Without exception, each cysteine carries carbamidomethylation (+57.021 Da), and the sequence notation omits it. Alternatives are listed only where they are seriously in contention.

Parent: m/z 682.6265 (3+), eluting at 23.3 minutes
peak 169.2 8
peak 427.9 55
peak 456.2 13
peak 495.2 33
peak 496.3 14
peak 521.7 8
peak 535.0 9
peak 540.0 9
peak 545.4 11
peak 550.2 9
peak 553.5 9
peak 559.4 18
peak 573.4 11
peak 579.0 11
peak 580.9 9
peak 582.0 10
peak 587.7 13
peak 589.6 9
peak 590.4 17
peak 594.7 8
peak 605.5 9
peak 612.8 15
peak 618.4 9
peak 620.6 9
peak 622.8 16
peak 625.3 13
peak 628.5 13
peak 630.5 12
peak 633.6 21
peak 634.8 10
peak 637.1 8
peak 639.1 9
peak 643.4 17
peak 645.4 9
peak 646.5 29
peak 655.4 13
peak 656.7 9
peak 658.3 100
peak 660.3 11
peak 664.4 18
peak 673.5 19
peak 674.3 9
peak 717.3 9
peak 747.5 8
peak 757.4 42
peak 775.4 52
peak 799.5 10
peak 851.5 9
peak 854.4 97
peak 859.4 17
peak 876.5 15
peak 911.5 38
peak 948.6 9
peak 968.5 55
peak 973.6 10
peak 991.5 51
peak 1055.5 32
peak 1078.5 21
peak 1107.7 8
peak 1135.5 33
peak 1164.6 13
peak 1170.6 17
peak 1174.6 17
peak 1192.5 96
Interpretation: IRDSSSETDSGGPVYCCR
Confidence: 0.99
Other contenders: n/a
Mods: only the fixed ones; Precursor mass error: -0.1 ppm; Bond coverage: 10 of 17; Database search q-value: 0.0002; Order not shown by the fragments: I1-S6, C16-R18
Peak annotations:
- y6++, 427.9
- y3, 495.2
- b10++, 540.0
- b5 or b11-H2O++, 559.4
- a6, 618.4
- b13++, 645.4
- b6, 646.5
- y4, 658.3
- y5, 757.4
- b7, 775.4
- y6, 854.4
- b8, 876.5
- y7, 911.5
- y8, 968.5
- b9, 991.5
- y9, 1055.5
- b10, 1078.5
- b11, 1135.5
- y10, 1170.6
- b12-H2O, 1174.6
- b12, 1192.5

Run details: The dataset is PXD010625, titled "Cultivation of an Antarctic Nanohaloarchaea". Sample conditions: run type: fraction series; organism: Candidatus Nanohaloarchaeum antarcticus with Halorubrum lacusprofundi (enrichment co-culture); material: cells (whole cell protein extract); extract: SDS-PAGE gel slice, in-gel trypsin digest; fraction: gel slice 95-175 kDa. The peptides come from proteins digested with trypsin. Measured on Orbitrap Fusion Lumos. Low-resolution MS/MS; allow 0.5 m/z on fragment masses.